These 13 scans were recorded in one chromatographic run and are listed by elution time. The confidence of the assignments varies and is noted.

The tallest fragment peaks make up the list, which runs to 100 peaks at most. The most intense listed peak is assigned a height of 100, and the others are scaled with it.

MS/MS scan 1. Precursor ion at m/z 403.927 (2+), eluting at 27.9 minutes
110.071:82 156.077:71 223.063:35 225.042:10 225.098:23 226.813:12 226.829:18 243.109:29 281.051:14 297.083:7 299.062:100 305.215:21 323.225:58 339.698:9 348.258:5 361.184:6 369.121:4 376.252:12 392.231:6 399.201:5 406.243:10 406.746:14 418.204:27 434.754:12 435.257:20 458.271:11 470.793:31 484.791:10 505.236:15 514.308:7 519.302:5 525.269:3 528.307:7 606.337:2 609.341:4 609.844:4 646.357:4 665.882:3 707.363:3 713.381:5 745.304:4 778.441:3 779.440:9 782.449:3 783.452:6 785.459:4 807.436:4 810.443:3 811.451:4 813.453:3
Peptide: none found
Measured neutral mass: 805.839 Da

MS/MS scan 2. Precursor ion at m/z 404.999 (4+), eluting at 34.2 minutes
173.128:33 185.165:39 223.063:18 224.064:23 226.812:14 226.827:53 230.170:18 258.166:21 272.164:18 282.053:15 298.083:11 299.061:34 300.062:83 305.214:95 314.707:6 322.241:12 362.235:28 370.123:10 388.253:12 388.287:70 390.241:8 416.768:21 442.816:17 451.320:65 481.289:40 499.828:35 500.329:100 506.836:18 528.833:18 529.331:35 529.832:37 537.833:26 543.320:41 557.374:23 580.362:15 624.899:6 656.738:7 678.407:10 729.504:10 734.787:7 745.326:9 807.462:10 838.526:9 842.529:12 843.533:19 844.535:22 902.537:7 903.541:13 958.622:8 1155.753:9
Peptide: (tmtpro)-THIEGPARK(tmtpro)
Probability correct: 90%
Measured neutral mass: 1615.967 Da
Identified fragments:
- y1, 451.32
- y3 3+, 226.83
- y4 2+, 388.25
- y5 2+, 416.77
- y6 2+, 481.29
- y7 2+, 537.83
- b2, 543.32
- b2 2+, 272.16
- y7-H2O 2+, 528.83
- cleaved tag, 305.21

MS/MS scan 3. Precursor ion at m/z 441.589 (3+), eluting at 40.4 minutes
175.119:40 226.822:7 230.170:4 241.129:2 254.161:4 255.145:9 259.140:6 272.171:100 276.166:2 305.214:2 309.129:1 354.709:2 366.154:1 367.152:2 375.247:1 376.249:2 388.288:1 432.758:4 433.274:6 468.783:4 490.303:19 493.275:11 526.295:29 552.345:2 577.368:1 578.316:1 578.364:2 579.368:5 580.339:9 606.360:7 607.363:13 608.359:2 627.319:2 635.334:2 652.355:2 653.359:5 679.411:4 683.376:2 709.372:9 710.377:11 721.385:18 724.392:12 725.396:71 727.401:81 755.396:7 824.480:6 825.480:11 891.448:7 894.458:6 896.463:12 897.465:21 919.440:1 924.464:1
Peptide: (tmtpro)-AGFVTRDPR
Probability correct: 90%
Measured neutral mass: 1321.745 Da
Identified fragments:
- y1, 175.12
- y2, 272.17
- b1, 376.25
- b2, 433.27
- b3, 580.34
- b4, 679.41
- b6 2+, 468.78
- b7 2+, 526.30
- y2-H2O, 254.16
- y2-NH3, 255.15
- y5-NH3, 627.32
- y6-H2O, 725.40
- a3, 552.35
- cleaved tag, 305.21

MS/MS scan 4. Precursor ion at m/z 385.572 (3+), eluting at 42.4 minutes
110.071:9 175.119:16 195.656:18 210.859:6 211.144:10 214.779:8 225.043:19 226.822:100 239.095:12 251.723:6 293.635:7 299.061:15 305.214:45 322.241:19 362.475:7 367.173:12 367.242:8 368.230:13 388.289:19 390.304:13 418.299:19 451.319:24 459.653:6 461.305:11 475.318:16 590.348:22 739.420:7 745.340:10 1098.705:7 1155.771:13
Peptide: no confident match
Measured neutral mass: 1153.694 Da

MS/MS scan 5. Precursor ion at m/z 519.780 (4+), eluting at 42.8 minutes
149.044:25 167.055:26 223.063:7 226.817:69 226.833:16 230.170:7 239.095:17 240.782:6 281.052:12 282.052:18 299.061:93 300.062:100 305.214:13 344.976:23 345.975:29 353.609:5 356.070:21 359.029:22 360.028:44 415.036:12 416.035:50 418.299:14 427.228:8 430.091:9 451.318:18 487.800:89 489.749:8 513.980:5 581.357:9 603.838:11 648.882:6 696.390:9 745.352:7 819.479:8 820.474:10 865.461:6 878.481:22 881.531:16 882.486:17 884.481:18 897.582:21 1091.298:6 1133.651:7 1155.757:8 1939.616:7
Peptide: no reliable match
Measured neutral mass: 2075.091 Da

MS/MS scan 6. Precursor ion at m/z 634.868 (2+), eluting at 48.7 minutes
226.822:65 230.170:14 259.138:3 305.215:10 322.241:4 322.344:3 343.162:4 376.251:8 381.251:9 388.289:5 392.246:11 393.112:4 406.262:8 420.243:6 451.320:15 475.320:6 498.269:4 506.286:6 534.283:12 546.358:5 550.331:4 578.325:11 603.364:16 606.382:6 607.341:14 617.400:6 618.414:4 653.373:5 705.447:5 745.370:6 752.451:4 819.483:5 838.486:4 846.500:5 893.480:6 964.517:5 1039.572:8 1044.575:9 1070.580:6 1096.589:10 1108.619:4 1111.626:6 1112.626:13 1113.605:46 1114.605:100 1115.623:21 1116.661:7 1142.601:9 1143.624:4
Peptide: (tmtpro)-AVAATQFTR
Probability correct: 75%
Measured neutral mass: 1267.721 Da
Identified fragments:
- y8, 893.48
- b1, 376.25
- b2, 475.32
- b3, 546.36
- b4, 617.40
- b6, 846.50
- y2-NH3, 259.14
- cleaved tag, 305.22

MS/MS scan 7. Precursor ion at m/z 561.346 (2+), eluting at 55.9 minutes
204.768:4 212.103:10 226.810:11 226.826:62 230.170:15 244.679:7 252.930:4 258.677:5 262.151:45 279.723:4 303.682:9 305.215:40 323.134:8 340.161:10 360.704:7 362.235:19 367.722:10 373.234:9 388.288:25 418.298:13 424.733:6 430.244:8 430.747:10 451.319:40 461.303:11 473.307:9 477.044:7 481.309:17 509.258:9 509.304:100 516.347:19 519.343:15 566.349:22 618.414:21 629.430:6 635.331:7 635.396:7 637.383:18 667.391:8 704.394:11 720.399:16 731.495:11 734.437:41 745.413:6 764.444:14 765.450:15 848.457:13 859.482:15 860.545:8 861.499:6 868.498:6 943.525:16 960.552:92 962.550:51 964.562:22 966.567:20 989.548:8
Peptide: (tmtpro)-ITVIESR
Probability correct: 40%
Measured neutral mass: 1120.677 Da
Identified fragments:
- y2, 262.15
- y6, 704.39
- b1, 418.30
- b2, 519.34
- b3, 618.41
- b4, 731.50
- b5, 860.55
- cleaved tag, 305.22

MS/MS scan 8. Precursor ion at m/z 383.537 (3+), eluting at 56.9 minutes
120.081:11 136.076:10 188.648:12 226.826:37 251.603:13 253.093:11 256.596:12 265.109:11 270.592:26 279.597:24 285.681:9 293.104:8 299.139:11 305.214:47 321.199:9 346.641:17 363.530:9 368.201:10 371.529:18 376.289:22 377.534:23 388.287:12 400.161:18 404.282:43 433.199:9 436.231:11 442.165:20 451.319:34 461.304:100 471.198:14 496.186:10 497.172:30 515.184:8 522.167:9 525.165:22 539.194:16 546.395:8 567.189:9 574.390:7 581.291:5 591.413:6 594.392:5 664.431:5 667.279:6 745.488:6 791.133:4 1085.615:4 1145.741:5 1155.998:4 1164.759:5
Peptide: unassigned
Measured neutral mass: 1147.589 Da

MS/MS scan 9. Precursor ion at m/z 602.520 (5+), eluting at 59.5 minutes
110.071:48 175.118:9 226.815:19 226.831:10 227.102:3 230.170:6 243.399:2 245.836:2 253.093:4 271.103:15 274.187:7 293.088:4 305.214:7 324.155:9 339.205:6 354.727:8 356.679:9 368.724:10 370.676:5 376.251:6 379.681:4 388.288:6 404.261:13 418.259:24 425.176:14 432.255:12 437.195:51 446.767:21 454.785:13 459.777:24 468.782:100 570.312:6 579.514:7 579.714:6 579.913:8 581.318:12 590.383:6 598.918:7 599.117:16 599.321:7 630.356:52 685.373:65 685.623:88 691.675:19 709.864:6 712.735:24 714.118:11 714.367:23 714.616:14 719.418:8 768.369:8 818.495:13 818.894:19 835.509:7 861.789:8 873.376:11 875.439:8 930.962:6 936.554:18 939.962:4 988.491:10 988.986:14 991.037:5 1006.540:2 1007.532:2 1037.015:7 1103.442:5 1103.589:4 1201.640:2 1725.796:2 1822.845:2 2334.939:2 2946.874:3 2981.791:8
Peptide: none found
Measured neutral mass: 3007.564 Da

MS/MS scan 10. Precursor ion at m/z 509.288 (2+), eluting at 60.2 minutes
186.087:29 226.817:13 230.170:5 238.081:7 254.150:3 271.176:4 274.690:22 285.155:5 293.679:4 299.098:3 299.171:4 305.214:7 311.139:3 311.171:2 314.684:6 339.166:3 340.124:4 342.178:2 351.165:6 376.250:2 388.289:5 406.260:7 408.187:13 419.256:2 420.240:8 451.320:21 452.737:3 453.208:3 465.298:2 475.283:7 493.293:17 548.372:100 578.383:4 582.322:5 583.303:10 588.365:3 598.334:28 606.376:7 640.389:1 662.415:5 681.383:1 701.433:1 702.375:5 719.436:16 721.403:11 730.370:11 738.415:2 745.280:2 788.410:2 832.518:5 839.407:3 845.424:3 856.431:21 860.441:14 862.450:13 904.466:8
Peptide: unassigned
Measured neutral mass: 1016.561 Da

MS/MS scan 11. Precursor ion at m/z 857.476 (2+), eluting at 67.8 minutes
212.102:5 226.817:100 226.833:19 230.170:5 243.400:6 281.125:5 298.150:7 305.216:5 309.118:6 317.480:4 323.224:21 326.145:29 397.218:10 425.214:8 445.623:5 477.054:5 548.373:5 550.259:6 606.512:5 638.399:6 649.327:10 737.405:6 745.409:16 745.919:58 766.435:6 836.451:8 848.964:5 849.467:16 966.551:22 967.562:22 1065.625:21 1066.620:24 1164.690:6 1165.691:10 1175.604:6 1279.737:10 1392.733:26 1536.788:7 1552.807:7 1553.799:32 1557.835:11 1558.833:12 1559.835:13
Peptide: no reliable match
Measured neutral mass: 1712.937 Da

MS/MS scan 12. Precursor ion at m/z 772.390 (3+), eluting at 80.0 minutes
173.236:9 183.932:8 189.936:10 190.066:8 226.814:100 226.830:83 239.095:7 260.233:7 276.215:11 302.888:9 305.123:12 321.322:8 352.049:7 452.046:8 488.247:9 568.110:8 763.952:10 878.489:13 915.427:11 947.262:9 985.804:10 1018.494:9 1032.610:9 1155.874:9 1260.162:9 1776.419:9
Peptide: not identified
Measured neutral mass: 2314.148 Da

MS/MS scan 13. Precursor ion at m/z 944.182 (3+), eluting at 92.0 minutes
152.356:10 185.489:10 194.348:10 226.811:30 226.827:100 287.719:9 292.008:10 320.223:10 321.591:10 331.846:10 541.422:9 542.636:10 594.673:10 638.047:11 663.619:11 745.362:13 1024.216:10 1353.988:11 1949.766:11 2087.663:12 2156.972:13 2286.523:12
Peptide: no reliable match
Measured neutral mass: 2829.524 Da

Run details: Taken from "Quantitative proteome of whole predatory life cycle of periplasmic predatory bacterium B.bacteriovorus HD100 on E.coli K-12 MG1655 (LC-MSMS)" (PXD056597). The origin of the sample is Bdellovibrio bacteriovorus HD100. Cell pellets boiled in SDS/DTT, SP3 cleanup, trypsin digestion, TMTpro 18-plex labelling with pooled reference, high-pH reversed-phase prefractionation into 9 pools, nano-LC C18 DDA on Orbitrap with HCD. Sample details: strain: HD100 and K-12 MG1655; material: cell pellet; genotype: wild type; medium: Ca/HEPES buffer. Enzyme: trypsin. The spectra were recorded on Orbitrap Fusion Lumos.